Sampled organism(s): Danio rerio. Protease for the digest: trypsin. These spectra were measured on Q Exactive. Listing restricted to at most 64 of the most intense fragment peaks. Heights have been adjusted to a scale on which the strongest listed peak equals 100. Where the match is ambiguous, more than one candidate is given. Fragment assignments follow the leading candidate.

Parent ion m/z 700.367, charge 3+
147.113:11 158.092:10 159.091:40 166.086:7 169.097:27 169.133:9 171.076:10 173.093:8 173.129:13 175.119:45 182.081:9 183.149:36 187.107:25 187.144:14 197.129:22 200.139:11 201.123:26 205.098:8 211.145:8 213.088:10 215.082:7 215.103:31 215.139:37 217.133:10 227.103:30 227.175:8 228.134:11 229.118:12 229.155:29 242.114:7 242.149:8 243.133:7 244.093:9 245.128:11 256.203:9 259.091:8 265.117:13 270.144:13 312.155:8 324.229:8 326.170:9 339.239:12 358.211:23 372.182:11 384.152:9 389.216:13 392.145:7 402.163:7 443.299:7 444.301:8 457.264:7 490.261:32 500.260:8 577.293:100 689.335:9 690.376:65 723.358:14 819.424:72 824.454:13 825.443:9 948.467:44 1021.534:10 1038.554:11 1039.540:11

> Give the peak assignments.
175.12 (y1); 389.22 (y3); 490.26 (y4); 577.29 (y5); 690.38 (y6); 819.42 (y7); 948.47 (y8); 215.10 (b2); 312.16 (b3); 1038.55 (b9); 158.09 (y1-NH3); 372.18 (y3-NH3); 1021.53 (b9-NH3); 187.11 (a2); 173.13 (internal IS-CO); 183.15 (internal PI-CO); 200.14 (internal NL-CO); 201.12 (internal IS); 211.15 (internal PI); 213.09 (internal DP); 215.14 (internal EI-CO); 228.13 (internal NL); 243.13 (internal EI); 244.09 (internal EN); 259.09 (internal EE); 326.17 (internal DPI); 339.24 (internal PIK)

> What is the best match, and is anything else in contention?
VDPIKEIENLEEISTVDR (confidence 99%)

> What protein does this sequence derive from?
Endoplasmic reticulum protein 44 (erp44, Q6P3G9), residues 141 to 158.

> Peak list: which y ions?
y1, y3, y4, y5, y6, y7 and y8.

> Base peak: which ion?
Peak at m/z 577.293, assigned y5: the last 5 residues (STVDR), charge 1+.